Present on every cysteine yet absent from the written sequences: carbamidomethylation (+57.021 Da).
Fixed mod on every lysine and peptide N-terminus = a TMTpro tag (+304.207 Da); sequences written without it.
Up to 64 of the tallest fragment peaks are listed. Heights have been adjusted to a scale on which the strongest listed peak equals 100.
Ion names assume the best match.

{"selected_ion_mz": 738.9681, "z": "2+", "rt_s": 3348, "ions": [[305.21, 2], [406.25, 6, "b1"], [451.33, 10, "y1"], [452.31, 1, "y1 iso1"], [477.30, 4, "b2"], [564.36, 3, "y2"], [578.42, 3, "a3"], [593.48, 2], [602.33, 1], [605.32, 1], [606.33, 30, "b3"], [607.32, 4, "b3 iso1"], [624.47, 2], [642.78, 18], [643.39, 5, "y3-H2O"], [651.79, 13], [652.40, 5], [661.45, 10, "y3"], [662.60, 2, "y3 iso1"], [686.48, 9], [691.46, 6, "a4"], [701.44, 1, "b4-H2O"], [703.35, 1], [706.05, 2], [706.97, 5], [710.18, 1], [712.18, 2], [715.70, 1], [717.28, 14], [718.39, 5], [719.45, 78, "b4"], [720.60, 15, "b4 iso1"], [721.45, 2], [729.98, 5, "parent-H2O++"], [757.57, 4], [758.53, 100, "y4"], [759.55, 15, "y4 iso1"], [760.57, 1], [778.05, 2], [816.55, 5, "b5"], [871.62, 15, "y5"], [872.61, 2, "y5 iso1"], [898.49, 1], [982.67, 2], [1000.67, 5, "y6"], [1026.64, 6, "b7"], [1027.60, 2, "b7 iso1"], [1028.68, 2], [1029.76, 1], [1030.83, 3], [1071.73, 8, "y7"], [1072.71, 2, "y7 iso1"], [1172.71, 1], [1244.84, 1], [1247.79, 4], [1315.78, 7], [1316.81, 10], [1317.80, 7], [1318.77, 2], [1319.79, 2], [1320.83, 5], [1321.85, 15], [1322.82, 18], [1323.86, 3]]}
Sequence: TAELPPLK, 0.99
Elemental formula: C56[13C]14H119N11[15N]4O18
Precursor error: +0.5 ppm
Matched intensity: 66%
Protein's organism: Homo sapiens
Measured neutral mass: 1475.922 Da
Order not fixed by the main ion series: none

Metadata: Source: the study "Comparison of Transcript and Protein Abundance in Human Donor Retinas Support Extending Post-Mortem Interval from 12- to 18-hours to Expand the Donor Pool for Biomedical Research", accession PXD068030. This sample is of Homo sapiens origin. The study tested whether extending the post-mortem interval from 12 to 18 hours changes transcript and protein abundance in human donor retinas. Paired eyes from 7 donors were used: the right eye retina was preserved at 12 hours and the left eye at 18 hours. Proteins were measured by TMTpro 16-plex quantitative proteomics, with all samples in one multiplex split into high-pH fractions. Sample details: material: retina (macular punch inferior to fovea); mixed in multiplex: post-mortem interval 12 h and 18 h, 7 donors; fraction: high pH fraction 29% acetonitrile. Protease used: trypsin. For these measurements the instrument was Orbitrap Eclipse and fragmentation was done by CID. Fragments were measured at unit resolution, so match them within 0.5 m/z.